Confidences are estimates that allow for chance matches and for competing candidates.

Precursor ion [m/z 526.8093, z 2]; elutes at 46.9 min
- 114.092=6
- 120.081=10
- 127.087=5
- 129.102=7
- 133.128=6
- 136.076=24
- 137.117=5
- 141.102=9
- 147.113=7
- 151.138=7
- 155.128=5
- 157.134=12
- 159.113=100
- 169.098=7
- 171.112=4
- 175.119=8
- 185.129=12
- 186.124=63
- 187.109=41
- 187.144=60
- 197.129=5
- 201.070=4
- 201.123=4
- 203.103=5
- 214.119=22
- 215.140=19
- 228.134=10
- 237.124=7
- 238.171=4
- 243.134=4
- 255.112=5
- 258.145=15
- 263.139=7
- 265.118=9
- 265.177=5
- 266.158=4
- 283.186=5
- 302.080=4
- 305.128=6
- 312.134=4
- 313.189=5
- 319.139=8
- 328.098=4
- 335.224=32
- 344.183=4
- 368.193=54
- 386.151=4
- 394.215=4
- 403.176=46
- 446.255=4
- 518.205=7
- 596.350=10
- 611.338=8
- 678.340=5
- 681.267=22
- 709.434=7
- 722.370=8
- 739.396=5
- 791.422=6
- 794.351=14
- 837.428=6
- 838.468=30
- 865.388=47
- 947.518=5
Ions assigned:
- y1, 155.128
- y2, 283.186
- y5, 596.350
- y6, 709.434
- y7, 838.468
- b2, 215.140
- b3, 344.183
- y1-H2O, 137.117
- y2-H2O, 265.177
- y2-NH3, 266.158
- y3-H2O, 394.215
- b2-H2O, 197.129
- a2, 187.144
Match: TLEIALEQK(+8)
Match probability: 75%
Other candidates: nothing close

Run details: Sample origin: Homo sapiens. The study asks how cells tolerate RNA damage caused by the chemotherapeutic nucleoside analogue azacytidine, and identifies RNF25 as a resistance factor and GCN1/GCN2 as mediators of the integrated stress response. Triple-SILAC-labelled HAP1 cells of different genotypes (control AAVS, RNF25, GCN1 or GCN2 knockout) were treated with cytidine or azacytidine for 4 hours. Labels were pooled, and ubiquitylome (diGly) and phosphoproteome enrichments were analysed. Experimental condition: strain: HAP1; material: cells; dose: 5 µM; time: 4 hours; extract: diGly (ubiquitin remnant) peptide enrichment. Peptides were generated by digestion with trypsin. Recorded with HCD fragmentation (instrument: Q Exactive Plus).